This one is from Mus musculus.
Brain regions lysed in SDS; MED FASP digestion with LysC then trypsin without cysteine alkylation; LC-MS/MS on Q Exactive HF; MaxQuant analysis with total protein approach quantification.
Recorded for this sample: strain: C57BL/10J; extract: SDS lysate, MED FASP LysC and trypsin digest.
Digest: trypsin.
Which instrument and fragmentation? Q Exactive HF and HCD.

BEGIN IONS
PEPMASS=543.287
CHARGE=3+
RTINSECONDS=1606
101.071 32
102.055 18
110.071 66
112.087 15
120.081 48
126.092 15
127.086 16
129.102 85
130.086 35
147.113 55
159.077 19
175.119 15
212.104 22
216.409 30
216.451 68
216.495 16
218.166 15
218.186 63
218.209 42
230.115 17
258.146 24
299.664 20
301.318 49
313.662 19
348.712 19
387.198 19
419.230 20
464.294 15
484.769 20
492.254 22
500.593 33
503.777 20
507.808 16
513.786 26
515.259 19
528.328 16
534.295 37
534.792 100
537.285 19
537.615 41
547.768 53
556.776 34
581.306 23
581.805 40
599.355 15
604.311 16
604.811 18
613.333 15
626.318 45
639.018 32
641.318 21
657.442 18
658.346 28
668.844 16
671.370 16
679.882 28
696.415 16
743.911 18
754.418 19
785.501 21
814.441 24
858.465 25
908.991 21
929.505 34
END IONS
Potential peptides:
1) NARFHFTHTIQQK	65%
Identified fragments:
101.071 → imm. Q
110.071 → imm. H
112.087 → imm. R-NH3
120.081 → imm. F
129.102 → y1-H2O+
130.086 → y1-NH3+
147.113 → y1+
258.146 → y2-NH3+
313.662 → b5++
387.198 → b6++
419.230 → y7-H2O++
537.285 → p-H2O+++
537.615 → p-NH3+++
547.768 → b9-H2O++
556.776 → b9++
599.355 → y5-H2O+
604.311 → b10-H2O++
604.811 → b10-NH3++
626.318 → b5+
754.418 → y6+